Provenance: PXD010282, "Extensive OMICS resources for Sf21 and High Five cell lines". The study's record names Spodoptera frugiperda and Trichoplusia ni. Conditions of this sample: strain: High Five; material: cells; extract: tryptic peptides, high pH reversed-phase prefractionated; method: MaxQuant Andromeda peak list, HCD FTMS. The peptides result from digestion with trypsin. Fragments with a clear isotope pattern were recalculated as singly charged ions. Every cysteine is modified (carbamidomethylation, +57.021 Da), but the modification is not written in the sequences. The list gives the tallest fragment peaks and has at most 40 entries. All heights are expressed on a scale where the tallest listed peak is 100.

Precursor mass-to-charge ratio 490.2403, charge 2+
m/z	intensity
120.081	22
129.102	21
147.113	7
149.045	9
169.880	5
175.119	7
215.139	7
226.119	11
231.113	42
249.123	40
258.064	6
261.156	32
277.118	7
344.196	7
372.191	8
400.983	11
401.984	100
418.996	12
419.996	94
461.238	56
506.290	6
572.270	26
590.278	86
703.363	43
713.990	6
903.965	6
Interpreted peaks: {"147.113": "y1 +K", "261.156": "y2 +N", "461.238": "y4 +AE", "703.363": "y6 +IE", "277.118": "b2 +EF", "590.278": "b5 +IEA", "129.102": "y1-H2O", "372.191": "b3-H2O", "572.270": "b5-H2O", "249.123": "a2", "120.081": "F immonium"}
Best match: EFIEAENK, secure
Modified residues: none
Formula: C43H66N10O16
Explained intensity: 51%
Bond coverage: 5 of 7
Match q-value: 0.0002
Organism: Trichoplusia ni
Measured neutral mass: 978.466 Da
Stretches of unproven order: E1-F2, I3-E4